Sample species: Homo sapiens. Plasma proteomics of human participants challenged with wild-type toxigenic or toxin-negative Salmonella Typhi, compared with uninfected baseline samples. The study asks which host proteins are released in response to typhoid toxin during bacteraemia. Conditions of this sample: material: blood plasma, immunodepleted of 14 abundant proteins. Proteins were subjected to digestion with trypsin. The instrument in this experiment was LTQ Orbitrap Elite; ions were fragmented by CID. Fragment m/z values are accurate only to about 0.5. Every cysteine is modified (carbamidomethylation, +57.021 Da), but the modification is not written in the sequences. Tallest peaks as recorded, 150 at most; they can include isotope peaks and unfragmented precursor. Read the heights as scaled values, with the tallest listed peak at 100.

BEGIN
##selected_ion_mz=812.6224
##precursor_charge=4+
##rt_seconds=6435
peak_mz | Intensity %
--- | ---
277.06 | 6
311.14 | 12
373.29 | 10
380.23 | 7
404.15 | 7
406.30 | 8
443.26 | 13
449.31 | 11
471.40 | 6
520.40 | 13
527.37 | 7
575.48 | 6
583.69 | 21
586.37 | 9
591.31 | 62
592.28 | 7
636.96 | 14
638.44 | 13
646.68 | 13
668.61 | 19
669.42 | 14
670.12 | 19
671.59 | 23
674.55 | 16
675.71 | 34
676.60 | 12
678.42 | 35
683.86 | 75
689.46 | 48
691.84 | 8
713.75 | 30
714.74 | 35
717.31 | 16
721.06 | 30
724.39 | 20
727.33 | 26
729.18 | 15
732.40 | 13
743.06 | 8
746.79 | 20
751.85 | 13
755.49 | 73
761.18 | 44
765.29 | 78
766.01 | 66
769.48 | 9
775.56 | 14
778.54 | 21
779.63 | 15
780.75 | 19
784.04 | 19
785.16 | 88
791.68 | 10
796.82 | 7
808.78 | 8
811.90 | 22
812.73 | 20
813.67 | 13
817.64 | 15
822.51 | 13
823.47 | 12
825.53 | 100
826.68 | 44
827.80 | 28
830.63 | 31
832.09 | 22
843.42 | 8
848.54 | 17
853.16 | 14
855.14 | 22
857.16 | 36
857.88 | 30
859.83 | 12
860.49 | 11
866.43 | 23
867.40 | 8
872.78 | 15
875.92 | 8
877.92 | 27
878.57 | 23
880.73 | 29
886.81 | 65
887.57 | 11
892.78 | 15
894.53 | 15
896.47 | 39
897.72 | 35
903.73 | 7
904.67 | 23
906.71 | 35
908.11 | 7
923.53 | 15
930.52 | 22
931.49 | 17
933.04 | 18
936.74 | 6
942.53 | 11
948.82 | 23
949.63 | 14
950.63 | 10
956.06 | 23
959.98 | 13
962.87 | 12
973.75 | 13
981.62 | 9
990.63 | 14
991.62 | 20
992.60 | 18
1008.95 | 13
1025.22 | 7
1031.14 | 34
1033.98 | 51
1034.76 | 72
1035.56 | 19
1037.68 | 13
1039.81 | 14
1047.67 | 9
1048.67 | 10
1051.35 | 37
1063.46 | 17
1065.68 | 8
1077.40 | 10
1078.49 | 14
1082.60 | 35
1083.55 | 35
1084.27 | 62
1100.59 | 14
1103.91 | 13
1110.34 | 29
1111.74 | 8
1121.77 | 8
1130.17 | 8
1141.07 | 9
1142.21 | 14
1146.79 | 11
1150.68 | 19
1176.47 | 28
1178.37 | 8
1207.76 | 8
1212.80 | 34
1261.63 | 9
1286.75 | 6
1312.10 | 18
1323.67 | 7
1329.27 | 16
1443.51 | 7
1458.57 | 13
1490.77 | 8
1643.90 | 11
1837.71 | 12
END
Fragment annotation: none
Proposed peptides: unassigned